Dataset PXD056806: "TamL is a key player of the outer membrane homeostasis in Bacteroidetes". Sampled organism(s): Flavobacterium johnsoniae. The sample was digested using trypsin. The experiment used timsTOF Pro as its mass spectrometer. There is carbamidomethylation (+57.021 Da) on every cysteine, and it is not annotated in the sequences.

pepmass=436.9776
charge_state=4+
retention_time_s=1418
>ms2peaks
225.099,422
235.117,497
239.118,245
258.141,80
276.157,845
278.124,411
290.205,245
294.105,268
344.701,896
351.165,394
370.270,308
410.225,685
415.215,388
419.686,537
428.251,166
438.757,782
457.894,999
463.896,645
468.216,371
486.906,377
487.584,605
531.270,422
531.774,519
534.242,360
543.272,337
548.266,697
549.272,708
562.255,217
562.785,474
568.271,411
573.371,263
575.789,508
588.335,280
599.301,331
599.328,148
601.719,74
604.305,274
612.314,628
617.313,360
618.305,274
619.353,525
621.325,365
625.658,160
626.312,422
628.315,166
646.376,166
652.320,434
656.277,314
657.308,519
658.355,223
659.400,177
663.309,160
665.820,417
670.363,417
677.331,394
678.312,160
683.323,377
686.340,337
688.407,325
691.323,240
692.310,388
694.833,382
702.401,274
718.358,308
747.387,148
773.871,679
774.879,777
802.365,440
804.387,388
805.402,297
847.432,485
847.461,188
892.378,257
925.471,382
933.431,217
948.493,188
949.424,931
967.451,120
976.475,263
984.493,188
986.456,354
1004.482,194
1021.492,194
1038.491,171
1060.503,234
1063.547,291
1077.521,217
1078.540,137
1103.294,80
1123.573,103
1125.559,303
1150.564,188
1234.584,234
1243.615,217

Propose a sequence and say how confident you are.
VVASHTAIFREEEEK, 99%

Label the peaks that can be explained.
258.141 = y2-H2O; 276.157 = y2; 531.270 = y8-H2O++; 531.774 = y8-H2O++ M+1; 534.242 = y4; 549.272 = y14+++; 562.255 = FREE internal; 575.789 = y9++; 617.313 = y10-H2O++; 626.312 = y10++; 686.340 = y11-NH3++; 694.833 = y11++; 773.871 = y13++; 802.365 = y6-NH3; 949.424 = y7-NH3; 1150.564 = y9; 1234.584 = y10-NH3